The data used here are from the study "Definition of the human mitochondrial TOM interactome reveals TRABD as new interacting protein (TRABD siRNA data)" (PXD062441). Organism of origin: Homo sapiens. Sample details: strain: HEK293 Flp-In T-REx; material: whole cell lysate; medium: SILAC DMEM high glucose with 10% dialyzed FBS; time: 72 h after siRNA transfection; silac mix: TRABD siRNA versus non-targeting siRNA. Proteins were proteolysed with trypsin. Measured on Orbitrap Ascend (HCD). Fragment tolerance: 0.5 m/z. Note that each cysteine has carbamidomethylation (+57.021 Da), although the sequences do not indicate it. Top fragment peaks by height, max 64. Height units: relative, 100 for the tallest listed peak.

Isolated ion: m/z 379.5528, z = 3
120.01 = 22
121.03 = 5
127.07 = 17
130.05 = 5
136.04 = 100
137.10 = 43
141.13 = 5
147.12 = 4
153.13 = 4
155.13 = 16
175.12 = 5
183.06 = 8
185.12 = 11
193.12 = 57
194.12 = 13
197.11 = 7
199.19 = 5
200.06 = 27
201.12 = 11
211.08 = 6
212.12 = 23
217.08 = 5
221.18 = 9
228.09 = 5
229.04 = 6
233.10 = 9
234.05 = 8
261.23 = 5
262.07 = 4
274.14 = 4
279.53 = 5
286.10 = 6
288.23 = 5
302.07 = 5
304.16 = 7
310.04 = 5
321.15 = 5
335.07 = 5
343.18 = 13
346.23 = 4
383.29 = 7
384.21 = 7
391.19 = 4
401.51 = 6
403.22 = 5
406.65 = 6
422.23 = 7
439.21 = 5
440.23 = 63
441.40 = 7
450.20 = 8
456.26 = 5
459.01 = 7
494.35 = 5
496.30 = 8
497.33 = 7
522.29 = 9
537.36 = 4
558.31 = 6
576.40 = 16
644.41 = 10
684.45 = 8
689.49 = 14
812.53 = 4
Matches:
1. GYNLLK(+8.01)PMGK(+8.01), 99%
PTMs: a heavy SILAC label on K6 and a heavy SILAC label on K10; Calculated mass: 1135.6394 Da; Error: -2.5 ppm; Matched intensity: 45%; Cleavages seen: 8 of 9; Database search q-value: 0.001; Taxon: Homo sapiens; Measured neutral mass: 1135.637 Da
Annotation:
- immonium Y, 136.04
- y4, 440.23
- a2, 193.12
- y2, 212.12
- y5, 576.40
- y1, 155.13
- y6, 689.49
- y3, 343.18
- b2, 221.18
- y4-18, 422.23
- y4 M+1, 441.40
- b3, 335.07